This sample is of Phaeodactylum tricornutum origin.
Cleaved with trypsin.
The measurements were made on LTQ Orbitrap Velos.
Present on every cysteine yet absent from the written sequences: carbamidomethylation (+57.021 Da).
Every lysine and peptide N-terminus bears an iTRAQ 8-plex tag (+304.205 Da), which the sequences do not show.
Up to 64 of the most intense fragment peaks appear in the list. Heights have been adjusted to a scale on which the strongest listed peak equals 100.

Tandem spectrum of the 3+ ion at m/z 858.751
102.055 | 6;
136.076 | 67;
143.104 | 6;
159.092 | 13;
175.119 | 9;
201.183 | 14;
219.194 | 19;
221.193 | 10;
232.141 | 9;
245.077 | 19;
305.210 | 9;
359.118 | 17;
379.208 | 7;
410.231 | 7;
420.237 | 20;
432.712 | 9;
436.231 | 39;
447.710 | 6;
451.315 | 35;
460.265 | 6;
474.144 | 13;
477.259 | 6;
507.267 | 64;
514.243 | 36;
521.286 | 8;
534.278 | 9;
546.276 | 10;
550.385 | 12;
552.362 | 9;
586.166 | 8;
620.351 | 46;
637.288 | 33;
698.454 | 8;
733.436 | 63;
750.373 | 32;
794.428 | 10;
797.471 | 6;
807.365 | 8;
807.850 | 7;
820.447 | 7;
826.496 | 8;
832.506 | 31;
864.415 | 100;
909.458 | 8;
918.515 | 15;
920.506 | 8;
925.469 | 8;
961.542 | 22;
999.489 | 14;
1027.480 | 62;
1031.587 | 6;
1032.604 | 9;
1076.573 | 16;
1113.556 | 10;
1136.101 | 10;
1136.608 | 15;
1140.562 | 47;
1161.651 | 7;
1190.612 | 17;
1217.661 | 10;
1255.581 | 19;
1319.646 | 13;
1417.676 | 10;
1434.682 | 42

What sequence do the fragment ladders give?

The precursor at m/z 858.751 with charge 3+ has a neutral mass of 2573.231 Da.

y ladder (C-terminus first), start = water + proton (19.018):
y1 175.119: +156.101 = R
y2 232.141: +57.022 = G
y3 379.208: +147.067 = F
y4 436.231: +57.023 = G
y5 507.267: +71.036 = A
y6 620.351: +113.084 = L/I
y7 733.436: +113.085 = L/I
y8 832.506: +99.070 = V
y9 961.542: +129.036 = E
y10 1076.573: +115.031 = D
y11 1190.612: +114.039 = N
y12 1319.646: +129.034 = E
y13 1434.682: +115.036 = D
Taking the last y ion from MH+ leaves 1139.56 = an unassigned stretch

From a start of one proton (1.007), the b ions read from the N-terminal end:
b1 420.237: +419.230 = D with the terminal +304.21
b2 477.259: +57.022 = G
b3 637.288: +160.029 = C(+57.02)
b4 750.373: +113.085 = L/I
b5 864.415: +114.042 = N
b6 1027.480: +163.065 = Y
b7 1140.562: +113.082 = L/I
b8 1255.581: +115.019 = D

Matched peptide: DGCLNYIDENDEVLIAGFGR. Calculated mass: 2573.237 Da. The masses do not tell L from I, so that choice is not read from the ladders.

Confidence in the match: near certain
Annotation:
- E immonium, 102.06
- Y immonium, 136.08
- y1, 175.12
- y2, 232.14
- int. DE, 245.08
- whole tag, 305.21
- int. DEN, 359.12
- y3, 379.21
- b1, 420.24
- y4, 436.23
- int. DEND, 474.14
- b2, 477.26
- y5, 507.27
- y6, 620.35
- b3, 637.29
- y7, 733.44
- b4, 750.37
- y8, 832.51
- b5, 864.42
- y9, 961.54
- a6, 999.49
- b6, 1027.48
- y10, 1076.57
- b7, 1140.56
- y11, 1190.61
- b8, 1255.58
- y12, 1319.65
- y13, 1434.68